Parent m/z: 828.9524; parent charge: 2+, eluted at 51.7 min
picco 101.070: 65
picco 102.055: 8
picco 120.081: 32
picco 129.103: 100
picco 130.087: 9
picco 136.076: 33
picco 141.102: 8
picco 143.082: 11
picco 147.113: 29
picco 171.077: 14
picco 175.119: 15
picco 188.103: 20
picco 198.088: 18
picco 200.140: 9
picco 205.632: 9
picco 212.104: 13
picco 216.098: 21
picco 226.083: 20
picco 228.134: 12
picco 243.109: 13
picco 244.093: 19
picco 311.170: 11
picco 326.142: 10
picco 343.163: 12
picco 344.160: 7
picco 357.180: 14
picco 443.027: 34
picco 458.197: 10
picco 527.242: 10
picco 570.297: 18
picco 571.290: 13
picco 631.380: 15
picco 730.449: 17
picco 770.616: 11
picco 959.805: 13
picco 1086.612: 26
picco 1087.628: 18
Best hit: NTQNIENLVNELKK (confidence 0.99)
Elemental formula: C70H121N21O25
Calculated mass: 1655.8842 Da
Error: +3.6 ppm
Cleavages seen: 7 of 13
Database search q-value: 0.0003
Observed mass: 1655.890 Da
Order taken from the database: N1-T2, E6-L8, N10-K13
Peaks accounted for: 101.070 is immonium Q, 102.055 is immonium E, 129.103 is y1-18, 130.087 is y1-17, 147.113 is y1, 188.103 is a2, 198.088 is b2-18, 216.098 is b2, 326.142 is b3-18, 343.163 is int VNE, 344.160 is b3, 357.180 is int NIE, 458.197 is b4, 571.290 is b5, 631.380 is y5, 730.449 is y6, 1086.612 is y9

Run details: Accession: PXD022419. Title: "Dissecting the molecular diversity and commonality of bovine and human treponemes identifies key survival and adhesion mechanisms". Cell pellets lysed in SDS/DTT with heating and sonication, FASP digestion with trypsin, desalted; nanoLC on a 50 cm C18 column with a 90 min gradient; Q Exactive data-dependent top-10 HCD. Experimental condition: material: cell pellet. The proteins underwent trypsin digestion. Acquisition instrument: Q Exactive.